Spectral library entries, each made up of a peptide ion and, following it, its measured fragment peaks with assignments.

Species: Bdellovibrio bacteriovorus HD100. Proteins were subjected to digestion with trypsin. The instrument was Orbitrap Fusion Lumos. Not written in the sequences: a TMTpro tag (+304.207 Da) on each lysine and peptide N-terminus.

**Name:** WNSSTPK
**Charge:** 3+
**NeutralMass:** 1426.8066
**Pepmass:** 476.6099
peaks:
1273.528 / 4
805.489 / 4
798.542 / 38
796.539 / 22
795.535 / 19
792.526 / 44
791.529 / 16
779.401 / 6 (b4)
761.392 / 13 (b4-H2O)
692.368 / 8 (b3)
675.449 / 5
674.447 / 4
674.357 / 7 (b3-H2O)
649.458 / 8
646.397 / 4
637.381 / 5
605.337 / 14 (b2)
577.342 / 4 (a2)
574.389 / 6
550.388 / 14
549.383 / 9
548.373 / 39 (y2)
538.352 / 10
532.316 / 4
517.368 / 8
491.294 / 13 (b1)
469.320 / 7
459.279 / 51
451.320 / 31 (y1)
415.253 / 11
404.283 / 26
388.288 / 13
371.229 / 8
369.122 / 7
363.680 / 8
362.235 / 13
327.201 / 7
323.225 / 6
305.214 / 23 (intact tag)
299.062 / 20
295.103 / 10
274.690 / 23 (y2²⁺)
239.095 / 21
230.170 / 12
226.831 / 16
226.815 / 29
225.043 / 18
221.138 / 17
221.084 / 8
177.112 / 100
Confidence in the match: 99%

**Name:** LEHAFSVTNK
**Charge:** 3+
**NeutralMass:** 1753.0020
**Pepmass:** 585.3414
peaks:
1445.907 / 1
1443.911 / 6
1435.859 / 1
1431.877 / 1
1150.777 / 2
1070.611 / 2 (y7)
999.577 / 6 (y6)
995.661 / 3
971.528 / 1 (b6-H2O)
902.506 / 2 (b5)
852.510 / 11 (y5)
835.481 / 2 (y5-NH3)
834.499 / 1 (y5-H2O)
800.012 / 12
798.002 / 3
797.009 / 2
765.477 / 8 (y4)
762.990 / 1
755.436 / 6 (b4)
727.438 / 1 (a4)
684.399 / 11 (b3)
666.409 / 33 (y3)
665.406 / 1
656.404 / 4 (a3)
649.383 / 1 (y3-NH3)
648.401 / 1 (y3-H2O)
604.360 / 2
575.893 / 4
565.362 / 18 (y2)
547.340 / 51 (b2)
546.338 / 2
535.799 / 3 (b7-H2O²⁺)
519.345 / 4 (a2)
495.272 / 9 (b6²⁺)
486.266 / 37 (b6-H2O²⁺)
481.274 / 4
451.756 / 11 (b5²⁺)
451.319 / 14 (y1)
437.758 / 7
418.299 / 7 (b1)
388.287 / 5
378.222 / 51 (b4²⁺)
364.224 / 6
342.703 / 100 (b3²⁺)
342.201 / 4
333.696 / 2 (b3-H2O²⁺)
328.706 / 9
305.214 / 6 (intact tag)
288.133 / 2
235.107 / 1 (int FS)
230.169 / 4
226.829 / 4
226.813 / 3
110.071 / 18 (imm. H)
Confidence in the match: 99%

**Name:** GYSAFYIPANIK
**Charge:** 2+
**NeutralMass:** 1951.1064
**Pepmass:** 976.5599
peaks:
1798.004 / 6
1795.986 / 8
1792.981 / 22
1791.980 / 13
1775.943 / 3
1502.811 / 3
1389.722 / 5
1270.759 / 4
1123.691 / 4
1122.683 / 3 (y7)
1115.526 / 2
1109.617 / 2
1107.586 / 52
1106.583 / 37 (b7)
1078.584 / 7 (a7)
993.499 / 62 (b6)
965.506 / 14 (a6)
960.623 / 11
959.622 / 9 (y6)
846.536 / 100 (y5)
830.435 / 43 (b5)
829.513 / 4 (y5-NH3)
824.948 / 2
802.442 / 10 (a5)
749.483 / 5 (y4)
745.503 / 3
686.400 / 12
685.396 / 6
683.368 / 28 (b4)
678.446 / 16 (y3)
655.371 / 9 (a4)
612.331 / 20 (b3)
594.321 / 2 (b3-H2O)
584.339 / 3 (a3)
564.405 / 10 (y2)
542.327 / 4
525.298 / 13 (b2)
518.311 / 2
497.303 / 5 (a2)
477.127 / 2
451.319 / 42 (y1)
428.693 / 2
396.224 / 4 (int IPAN)
388.286 / 6
382.178 / 2 (int AFY)
368.228 / 3
362.235 / 14 (b1)
328.761 / 2
305.214 / 8 (intact tag)
283.139 / 6 (int PAN)
235.469 / 2
233.180 / 8
232.177 / 5
230.170 / 6
226.835 / 3
226.819 / 47
210.590 / 2
Confidence in the match: 99%

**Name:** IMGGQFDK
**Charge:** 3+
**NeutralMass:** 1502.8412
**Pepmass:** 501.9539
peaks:
1467.793 / 3
1216.578 / 3
1129.476 / 13
1127.475 / 8
1125.460 / 4
1123.466 / 4
1057.500 / 4
1029.493 / 3
908.514 / 3
861.936 / 10
847.934 / 35
847.435 / 30
845.426 / 19
841.415 / 13
839.420 / 12
791.440 / 31 (b5)
765.390 / 5
763.444 / 17 (a5)
745.493 / 4
730.870 / 2
713.415 / 29 (y3)
713.342 / 4
680.408 / 18
663.381 / 42 (b4)
642.803 / 20
617.331 / 35
616.997 / 27
616.329 / 15
615.659 / 15
606.359 / 40 (b3)
566.346 / 85 (y2)
565.388 / 9
564.403 / 6
558.356 / 6
549.338 / 50 (b2)
546.355 / 17
475.319 / 17
471.244 / 6
461.305 / 6
451.319 / 75 (y1)
418.298 / 100 (b1)
417.294 / 4
409.757 / 3
404.282 / 9
390.303 / 22 (a1)
388.287 / 15
376.283 / 4
376.252 / 20
371.716 / 4
360.756 / 22
345.155 / 3
305.214 / 29 (intact tag)
303.684 / 12
288.133 / 6
275.173 / 11
259.107 / 4
243.109 / 5 (int GGQ)
235.108 / 6
233.180 / 5
231.112 / 14
230.170 / 6
226.822 / 29
217.097 / 4
120.081 / 60 (imm. F)
Confidence in the match: 99%

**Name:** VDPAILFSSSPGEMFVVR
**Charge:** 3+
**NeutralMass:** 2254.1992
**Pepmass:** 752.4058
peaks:
1456.752 / 7
1343.654 / 13 (y12 M+1)
1342.650 / 9 (y12)
1239.468 / 6
1196.584 / 16 (y11 M+1)
1195.572 / 14 (y11)
1159.542 / 7
1156.027 / 7
1108.540 / 14 (y10)
1021.507 / 10 (y9)
952.455 / 6
934.480 / 47 (y8)
913.568 / 21 (b6)
837.425 / 7 (y7)
800.482 / 56 (b5)
772.489 / 7 (a5)
745.482 / 7
687.397 / 100 (b4)
651.364 / 16 (y5)
519.308 / 29 (b2)
505.000 / 4
467.740 / 6 (y8²⁺)
457.288 / 6
404.283 / 10 (b1)
400.745 / 14
390.912 / 5
373.254 / 7 (y3)
324.891 / 6
308.684 / 10
292.392 / 5
226.829 / 63
226.813 / 45
157.860 / 5
120.081 / 13 (imm. F)
Confidence in the match: 99%